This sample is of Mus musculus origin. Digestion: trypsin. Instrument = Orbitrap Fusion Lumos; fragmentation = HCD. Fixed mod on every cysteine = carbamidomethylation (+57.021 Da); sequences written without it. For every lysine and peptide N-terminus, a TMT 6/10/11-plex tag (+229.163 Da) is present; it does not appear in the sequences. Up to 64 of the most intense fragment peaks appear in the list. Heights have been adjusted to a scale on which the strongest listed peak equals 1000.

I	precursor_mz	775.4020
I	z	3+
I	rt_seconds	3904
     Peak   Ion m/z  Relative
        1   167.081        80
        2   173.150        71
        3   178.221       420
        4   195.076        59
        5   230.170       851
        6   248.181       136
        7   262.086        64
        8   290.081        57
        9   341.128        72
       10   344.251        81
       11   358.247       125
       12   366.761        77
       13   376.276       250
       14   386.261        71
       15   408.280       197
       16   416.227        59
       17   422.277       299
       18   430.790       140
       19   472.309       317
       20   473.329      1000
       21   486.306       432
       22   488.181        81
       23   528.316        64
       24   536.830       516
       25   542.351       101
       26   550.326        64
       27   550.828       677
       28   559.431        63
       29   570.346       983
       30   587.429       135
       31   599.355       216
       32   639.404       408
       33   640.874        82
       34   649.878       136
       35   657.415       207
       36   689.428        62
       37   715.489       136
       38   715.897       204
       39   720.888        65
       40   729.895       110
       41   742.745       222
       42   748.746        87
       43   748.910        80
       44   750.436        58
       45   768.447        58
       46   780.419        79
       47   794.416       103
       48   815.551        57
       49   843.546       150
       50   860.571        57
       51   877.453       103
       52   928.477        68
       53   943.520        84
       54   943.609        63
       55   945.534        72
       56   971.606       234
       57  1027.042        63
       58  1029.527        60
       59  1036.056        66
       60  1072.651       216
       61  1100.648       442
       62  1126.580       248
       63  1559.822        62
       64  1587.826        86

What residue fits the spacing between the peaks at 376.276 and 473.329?
Between the peaks lies a gap of 97.053, matching proline (P), for which the residue mass is 97.053.

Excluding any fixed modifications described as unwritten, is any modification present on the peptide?
Yes, as follows: phosphorylation on S11.

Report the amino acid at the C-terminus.
Lysine, K.

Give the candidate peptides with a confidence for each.
#1 KQQQEPTCEPS(ph)PK: 99%

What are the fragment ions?
tag ion at 230.170, internal TC at 262.086, internal CE at 290.081, b2 2+ at 358.247, y1 at 376.276, b3 2+ at 422.277, y2 at 473.329, b4 2+ at 486.306, internal EPTC at 488.181, y3-H3PO4 at 542.351, b5 2+ at 550.828, a1 at 559.431, b1 at 587.429, b6 2+ at 599.355, y4-H3PO4 at 639.404, b7-H2O 2+ at 640.874, b7 2+ at 649.878, b2 at 715.489, b8-H2O 2+ at 720.888, b8 2+ at 729.895, parent-H3PO4 3+ at 742.745, y5-H3PO4 at 768.447, b9 2+ at 794.416, a3 at 815.551, b3 at 843.546, b11-H3PO4 2+ at 877.453, y6-H3PO4 at 928.477, a4 at 943.609, b4 at 971.606, y7-H3PO4 at 1029.527, a5 at 1072.651, b5 at 1100.648, y8-H3PO4 at 1126.580, a9 at 1559.822, b9 at 1587.826

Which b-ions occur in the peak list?
b1, b2, b3, b4, b5, b6, b7, b8 and b9.

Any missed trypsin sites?
The missed-cleavage count is 1, with no cut after K1.

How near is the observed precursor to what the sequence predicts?
The m/z should be 775.4023 in theory, so the error is -0.4 ppm.